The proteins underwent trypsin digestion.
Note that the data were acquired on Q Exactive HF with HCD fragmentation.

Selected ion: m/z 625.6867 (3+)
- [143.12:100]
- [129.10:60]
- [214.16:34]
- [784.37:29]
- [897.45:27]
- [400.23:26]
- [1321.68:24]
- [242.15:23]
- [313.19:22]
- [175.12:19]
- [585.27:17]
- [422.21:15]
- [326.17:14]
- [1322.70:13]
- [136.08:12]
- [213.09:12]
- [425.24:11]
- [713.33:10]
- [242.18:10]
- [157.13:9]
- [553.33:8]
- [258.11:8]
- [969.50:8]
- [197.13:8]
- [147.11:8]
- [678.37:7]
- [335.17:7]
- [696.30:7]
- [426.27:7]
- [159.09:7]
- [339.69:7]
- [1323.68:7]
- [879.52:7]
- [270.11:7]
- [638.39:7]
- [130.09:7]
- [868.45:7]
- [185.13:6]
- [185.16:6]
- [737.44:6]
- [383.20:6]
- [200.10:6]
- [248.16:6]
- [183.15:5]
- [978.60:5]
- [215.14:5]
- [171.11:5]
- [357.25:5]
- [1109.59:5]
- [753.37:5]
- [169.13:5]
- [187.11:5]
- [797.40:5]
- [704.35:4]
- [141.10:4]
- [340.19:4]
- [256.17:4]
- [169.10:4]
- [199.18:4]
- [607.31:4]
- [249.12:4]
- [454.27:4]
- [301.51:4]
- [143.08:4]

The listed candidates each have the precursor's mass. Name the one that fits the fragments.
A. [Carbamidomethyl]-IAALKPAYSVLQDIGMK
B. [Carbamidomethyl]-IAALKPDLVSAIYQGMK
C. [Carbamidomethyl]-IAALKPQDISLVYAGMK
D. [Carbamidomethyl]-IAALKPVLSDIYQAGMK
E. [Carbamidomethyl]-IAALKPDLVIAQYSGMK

The answer is E, [Carbamidomethyl]-IAALKPDLVIAQYSGMK.

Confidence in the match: strong
Fragment ions: 147.11: y1 | 335.17: y3 | 422.21: y4 | 585.27: y5 | 713.33: y6 | 784.37: y7 | 897.45: y8 | 1109.59: y10 | 1321.68: y12 | 171.11: b1 | 242.15: b2 | 313.19: b3 | 426.27: b4 | 879.52: b8 | 978.60: b9 | 129.10: y1-H2O | 130.09: y1-NH3 | 696.30: y6-NH3 | 143.12: a1 | 214.16: a2 | 143.08: internal AA | 157.13: internal AL-CO | 185.13: internal AL | 200.10: internal AQ | 213.09: internal PD | 256.17: internal AAL | 326.17: internal PDL | 425.24: internal PDLV | 454.27: internal LKPD | 136.08: Y immonium